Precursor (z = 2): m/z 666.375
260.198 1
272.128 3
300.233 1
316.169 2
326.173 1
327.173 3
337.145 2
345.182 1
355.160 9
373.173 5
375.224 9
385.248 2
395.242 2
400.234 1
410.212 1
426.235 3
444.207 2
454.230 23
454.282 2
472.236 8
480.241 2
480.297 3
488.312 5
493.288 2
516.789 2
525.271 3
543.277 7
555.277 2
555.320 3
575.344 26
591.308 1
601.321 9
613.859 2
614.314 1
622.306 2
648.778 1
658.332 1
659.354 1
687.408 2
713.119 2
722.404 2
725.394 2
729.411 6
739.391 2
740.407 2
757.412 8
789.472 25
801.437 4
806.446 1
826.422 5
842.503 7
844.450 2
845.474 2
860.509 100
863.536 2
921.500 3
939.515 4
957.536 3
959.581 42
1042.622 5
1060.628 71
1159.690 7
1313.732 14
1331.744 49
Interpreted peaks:
m/z 860.509: y7
m/z 1060.628: y9
m/z 1331.744: precursor
m/z 959.581: y8
m/z 575.344: y5
m/z 789.472: y6
m/z 454.230: b5-H2O
m/z 375.224: y3
m/z 355.160: b4-H2O
m/z 757.412: b7
m/z 472.236: b5
m/z 842.503: y7-H2O
m/z 543.277: b6
m/z 1159.690: y10
m/z 729.411: a7
m/z 488.312: y4
m/z 373.173: b4
m/z 1042.622: y9-H2O
m/z 826.422: b8-H2O
m/z 939.515: b9-H2O
m/z 525.271: b6-H2O
m/z 272.128: b3
m/z 957.536: b9
m/z 480.297: y8²⁺
m/z 385.248: int(VAK(+86.04))
m/z 844.450: b8
m/z 739.391: b7-H2O
m/z 395.242: y6²⁺
m/z 260.198: y2
Possible identities:
1. DGVTVAK(+86.04)SIDLK, 90%
Formula: C58H102N14O21
Calculated mass: 1330.7344 Da
Matched intensity: 84%
Bonds covered: 9 of 11
From protein: 60 kDa heat shock protein, mitochondrial (Hspd1, P63038)
Location: 76-87
Organism: Mus musculus
Neutral mass: 1330.735 Da

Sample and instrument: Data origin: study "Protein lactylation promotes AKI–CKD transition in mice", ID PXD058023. Source organism: Mus musculus. Recorded for this sample: material: kidney. Enzyme: trypsin. Tandem mass spectra were obtained on timsTOF Pro. Note that fragments of known charge are reported as if singly charged.